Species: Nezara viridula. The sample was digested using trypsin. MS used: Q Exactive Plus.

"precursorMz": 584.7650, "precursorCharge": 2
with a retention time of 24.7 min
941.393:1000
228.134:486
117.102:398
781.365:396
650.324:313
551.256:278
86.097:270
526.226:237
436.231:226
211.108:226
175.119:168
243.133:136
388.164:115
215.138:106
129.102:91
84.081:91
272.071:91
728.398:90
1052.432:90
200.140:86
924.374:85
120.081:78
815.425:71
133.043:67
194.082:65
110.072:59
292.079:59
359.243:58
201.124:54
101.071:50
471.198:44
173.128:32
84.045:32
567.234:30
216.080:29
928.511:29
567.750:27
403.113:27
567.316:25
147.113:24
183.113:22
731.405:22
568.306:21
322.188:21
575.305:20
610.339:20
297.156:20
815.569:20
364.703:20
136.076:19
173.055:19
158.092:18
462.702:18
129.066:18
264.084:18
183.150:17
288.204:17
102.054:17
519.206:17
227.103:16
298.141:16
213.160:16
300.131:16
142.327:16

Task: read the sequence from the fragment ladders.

The neutral mass calculated from the precursor m/z 584.7650 and charge 2+ is 1167.515 Da.

y-ion series, C-terminus onward, starting at 19.018 (water plus a proton):
y1 175.119: +156.101 = R
y2 322.188: +147.069 = F
y3 436.231: +114.043 = N
y4 551.256: +115.025 = D
y5 650.324: +99.068 = V
y6 781.365: +131.041 = M
y7 941.393: +160.028 = C(+57.02)
How far from the last y ion to MH+? 227.13 = a gap consistent with A + R, or L/I + N, or Q + V

b ladder, read from the N-terminal end, beginning with a proton (1.007):
b2 228.134: +227.127 = a gap consistent with A + R, or L/I + N, or Q + V
b3 388.164: +160.030 = C(+57.02)
b4 519.206: +131.042 = M

From these steps alone: <gap 227.127>C[+57.0215]MVDNFR.

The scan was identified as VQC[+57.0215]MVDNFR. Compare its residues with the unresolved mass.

VQ weighs 227.127, for the gap of 227.127.
The peptide's calculated mass is 1167.516 Da.

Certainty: very strong
Matched peaks:
  941.39 y7+
  228.13 b2+
  781.37 y6+
  650.32 y5+
  551.26 y4+
  526.23 y8-H2O++
  436.23 y3+
  211.11 b2-NH3+
  175.12 y1+
  388.16 b3+
  1052.43 y8-NH3+
  200.14 a2+
  924.37 y7-NH3+
  120.08 imm F
  133.04 imm C(cam)
  292.08 int(C[+57.0215]M)
  101.07 imm Q
  471.20 y7++
  84.05 imm Q-NH3
  322.19 y2+
  158.09 y1-NH3+
  264.08 int(C[+57.0215]M-CO)
  519.21 b4+